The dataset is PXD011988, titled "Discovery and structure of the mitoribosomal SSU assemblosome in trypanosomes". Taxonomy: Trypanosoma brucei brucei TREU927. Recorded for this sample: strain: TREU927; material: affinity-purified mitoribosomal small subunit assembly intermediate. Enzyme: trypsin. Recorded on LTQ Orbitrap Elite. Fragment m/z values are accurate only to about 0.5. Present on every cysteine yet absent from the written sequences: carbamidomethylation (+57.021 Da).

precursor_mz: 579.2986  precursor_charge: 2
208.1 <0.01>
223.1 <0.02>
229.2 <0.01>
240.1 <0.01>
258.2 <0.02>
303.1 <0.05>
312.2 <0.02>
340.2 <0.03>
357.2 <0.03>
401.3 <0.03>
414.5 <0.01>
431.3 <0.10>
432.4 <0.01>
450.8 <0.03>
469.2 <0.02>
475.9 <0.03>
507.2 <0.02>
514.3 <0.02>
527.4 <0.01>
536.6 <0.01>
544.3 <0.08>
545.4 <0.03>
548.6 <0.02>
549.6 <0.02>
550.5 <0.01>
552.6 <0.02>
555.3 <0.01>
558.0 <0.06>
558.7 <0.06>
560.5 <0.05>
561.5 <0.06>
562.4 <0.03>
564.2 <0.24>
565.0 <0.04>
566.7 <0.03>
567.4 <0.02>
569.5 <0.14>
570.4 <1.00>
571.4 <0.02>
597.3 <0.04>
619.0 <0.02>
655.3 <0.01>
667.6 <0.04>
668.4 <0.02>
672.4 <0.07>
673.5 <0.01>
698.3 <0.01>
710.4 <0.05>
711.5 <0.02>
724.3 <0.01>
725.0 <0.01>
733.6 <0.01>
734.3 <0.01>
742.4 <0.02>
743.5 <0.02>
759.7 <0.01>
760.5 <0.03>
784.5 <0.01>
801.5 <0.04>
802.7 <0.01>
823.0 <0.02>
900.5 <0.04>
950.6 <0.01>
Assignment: QEVEQLQQR [near certain, 99%]
Chemical formula: C47H80N16O18; Calculated monoisotopic mass: 1156.5836 Da; Precursor mass error: -0.9 ppm; Source protein: Methyltransferase (Tb11.02.2710, Q385R2); Protein positions: 803-811; Stretches of unproven order: Q1-E2, Q8-R9
Fragment annotation: 258.2 (b2), 303.1 (y2), 340.2 (b3-NH3), 357.2 (b3), 401.3 (y6^2+), 431.3 (y3), 432.4 (y3 13C), 450.8 (y7^2+), 469.2 (b4-NH3), 544.3 (y4), 545.4 (y4 13C), 570.4 (prec-H2O^2+), 597.3 (b5-NH3), 672.4 (y5), 673.5 (y5 13C), 710.4 (b6-NH3), 711.5 (b6-NH3 13C), 801.5 (y6), 802.7 (y6 13C), 900.5 (y7)